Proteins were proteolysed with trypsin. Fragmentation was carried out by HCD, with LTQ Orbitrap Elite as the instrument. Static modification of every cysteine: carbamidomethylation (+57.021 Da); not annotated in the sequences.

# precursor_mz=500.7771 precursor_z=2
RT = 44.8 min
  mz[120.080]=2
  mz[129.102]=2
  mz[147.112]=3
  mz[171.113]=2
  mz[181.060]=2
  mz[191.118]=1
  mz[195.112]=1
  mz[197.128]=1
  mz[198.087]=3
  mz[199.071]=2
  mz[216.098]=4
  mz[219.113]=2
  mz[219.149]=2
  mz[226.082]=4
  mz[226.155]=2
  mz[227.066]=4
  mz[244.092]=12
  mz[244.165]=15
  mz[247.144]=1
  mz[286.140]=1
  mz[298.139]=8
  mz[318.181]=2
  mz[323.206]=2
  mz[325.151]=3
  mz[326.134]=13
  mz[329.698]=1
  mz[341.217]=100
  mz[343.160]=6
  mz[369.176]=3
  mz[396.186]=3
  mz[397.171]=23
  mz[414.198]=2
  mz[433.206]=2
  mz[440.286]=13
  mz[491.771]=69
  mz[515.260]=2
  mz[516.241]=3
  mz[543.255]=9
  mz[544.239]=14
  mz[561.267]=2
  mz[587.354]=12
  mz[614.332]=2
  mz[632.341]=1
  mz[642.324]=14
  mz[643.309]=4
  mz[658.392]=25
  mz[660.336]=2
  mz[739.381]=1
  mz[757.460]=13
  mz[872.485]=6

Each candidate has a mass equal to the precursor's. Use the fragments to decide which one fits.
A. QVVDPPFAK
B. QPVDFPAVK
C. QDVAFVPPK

Result: C, QDVAFVPPK. For the b and y ions, the match counts are 2 for A, 2 for B and 14 for C.

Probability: 0.99
Labelled peaks: 341.22 = y3, 491.77 = p-H2O^2, 658.39 = y6, 397.17 = b4-NH3, 244.17 = y2, 544.24 = b5-NH3, 642.32 = b6-H2O, 757.46 = y7, 326.13 = b3-NH3, 440.29 = y4, 244.09 = b2, 587.35 = y5, 543.26 = b5-H2O, 343.16 = b3, 872.49 = y8, 643.31 = b6-NH3, 216.10 = a2, 227.07 = b2-NH3, 226.08 = b2-H2O, 147.11 = y1, 325.15 = b3-H2O, 396.19 = b4-H2O, 323.21 = y3-H2O, 561.27 = b5, 318.18 = internal VAF, 129.10 = y1-H2O, 433.21 = internal DVAF, 660.34 = b6, 219.11 = internal AF, 120.08 = F immonium, 226.16 = y2-H2O, 414.20 = b4, 171.11 = internal VA, 219.15 = internal FV-CO, 191.12 = internal AF-CO, 197.13 = internal VP, 329.70 = y6^2, 632.34 = a6, 739.38 = b7-H2O, 195.11 = internal PP, 286.14 = internal DVA, 247.14 = internal FV